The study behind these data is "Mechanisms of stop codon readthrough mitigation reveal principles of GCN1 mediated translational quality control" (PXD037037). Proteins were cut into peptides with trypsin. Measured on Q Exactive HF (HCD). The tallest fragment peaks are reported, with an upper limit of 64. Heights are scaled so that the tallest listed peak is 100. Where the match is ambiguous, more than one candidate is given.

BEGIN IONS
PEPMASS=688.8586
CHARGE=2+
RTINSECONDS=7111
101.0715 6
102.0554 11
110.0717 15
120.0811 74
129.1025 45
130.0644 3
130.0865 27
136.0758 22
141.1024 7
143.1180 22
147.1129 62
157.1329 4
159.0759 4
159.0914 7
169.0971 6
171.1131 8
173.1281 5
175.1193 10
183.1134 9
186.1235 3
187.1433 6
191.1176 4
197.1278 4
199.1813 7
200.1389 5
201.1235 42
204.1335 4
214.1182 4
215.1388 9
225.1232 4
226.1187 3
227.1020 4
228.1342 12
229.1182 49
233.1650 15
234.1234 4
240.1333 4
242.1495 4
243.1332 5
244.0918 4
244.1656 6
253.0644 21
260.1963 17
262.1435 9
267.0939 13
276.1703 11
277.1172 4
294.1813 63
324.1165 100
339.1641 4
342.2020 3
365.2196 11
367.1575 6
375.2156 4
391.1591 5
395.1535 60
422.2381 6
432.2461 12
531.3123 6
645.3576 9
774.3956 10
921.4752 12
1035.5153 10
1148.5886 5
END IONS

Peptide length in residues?
It has 12 residues.

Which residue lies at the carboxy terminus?
Lysine [K].

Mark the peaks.
mz,ion
120.0811,Imm-F
147.1129,y1
229.1182,b2
129.1025,y1-H2O
201.1235,a2
130.0865,y1-NH3
260.1963,y2
921.4752,y8
432.2461,y4
102.0554,Imm-E
1035.5153,y9
774.3956,y7
645.3576,y6
531.3123,y5
1148.5886,y10
391.1591,NFE internal
342.2020,b3

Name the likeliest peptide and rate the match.
VELNFENVGDIK
Est. probability: 99%
Other candidates: nothing close

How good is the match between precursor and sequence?
m/z (calc) = 688.8564; error = +3.1 ppm.

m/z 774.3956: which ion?
m/z 774.3956 = y7; the last 7 residues (ENVGDIK), charge 1+.

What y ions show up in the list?
y1, y2, y4, y5, y6, y7, y8, y9 and y10.

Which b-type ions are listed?
b2 and b3.